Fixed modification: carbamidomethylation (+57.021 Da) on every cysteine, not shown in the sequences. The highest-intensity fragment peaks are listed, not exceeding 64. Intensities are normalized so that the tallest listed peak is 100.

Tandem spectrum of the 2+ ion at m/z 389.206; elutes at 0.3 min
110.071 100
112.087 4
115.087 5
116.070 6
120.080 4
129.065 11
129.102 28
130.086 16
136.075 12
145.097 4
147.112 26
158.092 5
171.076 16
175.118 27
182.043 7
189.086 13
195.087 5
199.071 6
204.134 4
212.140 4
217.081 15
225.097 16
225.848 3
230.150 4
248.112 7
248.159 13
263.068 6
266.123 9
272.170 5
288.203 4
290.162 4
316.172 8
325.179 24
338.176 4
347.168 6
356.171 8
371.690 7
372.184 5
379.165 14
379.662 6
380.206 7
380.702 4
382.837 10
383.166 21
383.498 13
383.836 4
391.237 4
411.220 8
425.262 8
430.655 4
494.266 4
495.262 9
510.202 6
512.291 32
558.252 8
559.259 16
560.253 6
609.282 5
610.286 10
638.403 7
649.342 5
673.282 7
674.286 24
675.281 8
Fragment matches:
- 110.071: imm H
- 112.087: imm R-NH3
- 129.065: b2
- 158.092: y1-NH3
- 175.118: y1
- 248.112: b3-H2O
- 266.123: b3
- 288.203: y2
- 316.172: y5-H2O²⁺
- 325.179: y5²⁺
- 380.206: prec-H2O²⁺
- 425.262: y3
- 495.262: y4-NH3
- 512.291: y4
- 649.342: y5
Candidates:
* GAHSHIR [98%]
Elemental formula: C32H52N14O9 | Backbone bonds with an ion: 5 of 6 | From protein: RuvB-like 2 (RUVBL2, Q9Y230) | Location: 23-29 | Species: Homo sapiens | Termini: one end was not made by the enzyme | Residues the ladder does not order: G1-A2

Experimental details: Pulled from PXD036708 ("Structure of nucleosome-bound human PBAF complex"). Sample species: Homo sapiens. The sample: strain: Expi293F; material: purified recombinant PBAF complex bound to acetylated nucleosome; treatment: DSS cross-linking with ADP-BeF3. Protease for the digest: trypsin. The instrument in this experiment was Q Exactive; ions were fragmented by HCD.